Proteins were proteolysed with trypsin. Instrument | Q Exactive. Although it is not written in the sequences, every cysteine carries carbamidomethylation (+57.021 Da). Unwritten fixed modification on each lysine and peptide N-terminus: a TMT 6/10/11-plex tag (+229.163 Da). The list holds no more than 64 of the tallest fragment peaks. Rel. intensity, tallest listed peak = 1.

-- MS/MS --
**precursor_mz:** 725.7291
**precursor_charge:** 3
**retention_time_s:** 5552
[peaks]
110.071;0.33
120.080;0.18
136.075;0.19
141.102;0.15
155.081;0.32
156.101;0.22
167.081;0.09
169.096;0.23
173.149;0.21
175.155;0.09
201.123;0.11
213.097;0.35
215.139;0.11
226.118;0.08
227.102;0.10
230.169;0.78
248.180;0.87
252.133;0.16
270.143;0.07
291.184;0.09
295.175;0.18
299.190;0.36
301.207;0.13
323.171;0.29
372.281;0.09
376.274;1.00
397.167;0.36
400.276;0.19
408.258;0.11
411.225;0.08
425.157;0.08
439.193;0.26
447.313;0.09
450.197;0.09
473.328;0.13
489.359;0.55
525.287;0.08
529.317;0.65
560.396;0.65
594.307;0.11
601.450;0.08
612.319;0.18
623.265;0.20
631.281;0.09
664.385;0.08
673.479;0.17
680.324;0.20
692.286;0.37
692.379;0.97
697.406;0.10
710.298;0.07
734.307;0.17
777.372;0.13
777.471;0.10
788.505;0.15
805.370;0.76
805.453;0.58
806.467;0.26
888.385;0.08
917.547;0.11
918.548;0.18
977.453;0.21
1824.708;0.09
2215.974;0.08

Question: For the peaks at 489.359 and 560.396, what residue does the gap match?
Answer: It works out to 71.037, which fits alanine (A) (residue mass 71.037).

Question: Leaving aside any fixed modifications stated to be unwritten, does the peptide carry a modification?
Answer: Yes. Modification(s): phosphorylation on S1.

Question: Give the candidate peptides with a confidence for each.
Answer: S(ph)PESLPGPALEDIAIK (high, 99%)

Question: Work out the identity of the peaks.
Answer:
int(GPA): 226.12
cleaved tag: 230.17
int(PGP): 252.13
int(PGPA): 323.17
y(1): 376.27
b(1): 397.17
int(PALE): 411.23
y(2): 489.36
b(3)-H3PO4: 525.29
y(3): 560.40
b(4)-H3PO4: 612.32
b(3): 623.27
y(4): 673.48
b(4)-H2O: 692.29
b(4): 710.30
y(5): 788.51
b(5)-H2O: 805.37
y(6): 917.55
b(7): 977.45

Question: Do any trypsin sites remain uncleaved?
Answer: None present.

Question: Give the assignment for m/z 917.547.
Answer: m/z 917.547 is identified as y(6), representing the last 6 residues (EDIAIK), charge 1+.